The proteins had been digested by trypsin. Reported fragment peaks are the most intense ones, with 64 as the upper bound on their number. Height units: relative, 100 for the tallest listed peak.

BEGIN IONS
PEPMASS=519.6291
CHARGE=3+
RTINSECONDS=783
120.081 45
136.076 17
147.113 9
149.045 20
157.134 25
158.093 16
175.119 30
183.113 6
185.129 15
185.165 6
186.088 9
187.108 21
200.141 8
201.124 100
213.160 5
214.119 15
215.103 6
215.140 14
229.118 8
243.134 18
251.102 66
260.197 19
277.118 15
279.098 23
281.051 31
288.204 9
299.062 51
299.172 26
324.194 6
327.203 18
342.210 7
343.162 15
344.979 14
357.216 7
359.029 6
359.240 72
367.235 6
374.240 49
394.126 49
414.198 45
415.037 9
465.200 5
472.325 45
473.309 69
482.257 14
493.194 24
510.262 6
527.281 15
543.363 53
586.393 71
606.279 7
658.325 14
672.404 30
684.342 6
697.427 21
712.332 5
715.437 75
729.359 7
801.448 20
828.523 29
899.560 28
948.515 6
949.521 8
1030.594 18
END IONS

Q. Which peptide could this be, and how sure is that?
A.
* DLNALMALELVNLK	0.99

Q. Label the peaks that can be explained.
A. 147.113 (y1) | 157.134 (internal AL-CO) | 158.093 (internal NA-CO) | 185.129 (internal AL) | 185.165 (internal LV-CO) | 186.088 (internal NA) | 201.124 (a2) | 213.160 (internal LV) | 214.119 (internal VN) | 215.140 (internal LE-CO) | 229.118 (b2) | 243.134 (internal LE) | 260.197 (y2) | 299.172 (internal LNA) | 327.203 (internal LVN) | 343.162 (b3) | 357.216 (y3-NH3) | 374.240 (y3) | 414.198 (b4) | 473.309 (y4) | 510.262 (b5-NH3) | 527.281 (b5) | 586.393 (y5) | 658.325 (b6) | 697.427 (y6-H2O) | 712.332 (b7-NH3) | 715.437 (y6) | 729.359 (b7) | 828.523 (y7) | 899.560 (y8) | 1030.594 (y9)
Looks chimeric with: DYDVLFEEAIALR, 3+, precursor 518.60. Ions: 175.119 (y1) | 279.098 (b2) | 288.204 (y2) | 359.240 (y3) | 394.126 (b3) | 472.325 (y4) | 493.194 (b4) | 543.363 (y5) | 606.279 (b5) | 672.404 (y6) | 801.448 (y7) | 948.515 (y8)